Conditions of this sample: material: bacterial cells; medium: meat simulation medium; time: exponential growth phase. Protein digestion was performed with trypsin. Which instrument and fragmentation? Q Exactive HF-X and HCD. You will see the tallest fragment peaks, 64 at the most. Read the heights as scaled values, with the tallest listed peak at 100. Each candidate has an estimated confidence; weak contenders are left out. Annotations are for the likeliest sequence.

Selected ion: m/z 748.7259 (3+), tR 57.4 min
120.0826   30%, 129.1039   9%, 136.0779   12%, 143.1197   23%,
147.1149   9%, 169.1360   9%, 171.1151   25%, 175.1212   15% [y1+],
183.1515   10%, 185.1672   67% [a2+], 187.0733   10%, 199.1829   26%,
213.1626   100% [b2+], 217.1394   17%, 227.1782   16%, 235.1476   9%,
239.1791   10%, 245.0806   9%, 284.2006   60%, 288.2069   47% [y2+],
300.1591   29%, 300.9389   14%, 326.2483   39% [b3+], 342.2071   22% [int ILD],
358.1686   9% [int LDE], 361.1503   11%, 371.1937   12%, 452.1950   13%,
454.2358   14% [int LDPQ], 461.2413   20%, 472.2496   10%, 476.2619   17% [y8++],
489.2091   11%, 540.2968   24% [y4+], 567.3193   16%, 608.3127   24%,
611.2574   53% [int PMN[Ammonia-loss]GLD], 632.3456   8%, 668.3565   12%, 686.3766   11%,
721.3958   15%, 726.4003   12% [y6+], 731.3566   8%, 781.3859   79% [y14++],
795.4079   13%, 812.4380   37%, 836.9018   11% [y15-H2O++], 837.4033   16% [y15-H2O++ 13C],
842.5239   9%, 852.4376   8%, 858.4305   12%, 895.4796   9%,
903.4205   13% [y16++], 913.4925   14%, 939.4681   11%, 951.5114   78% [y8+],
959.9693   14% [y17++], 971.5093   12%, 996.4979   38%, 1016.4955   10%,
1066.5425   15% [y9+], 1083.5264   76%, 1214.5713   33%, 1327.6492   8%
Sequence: LVILDEPMN[Ammonia-loss]GLDPQSVHDLR - favoured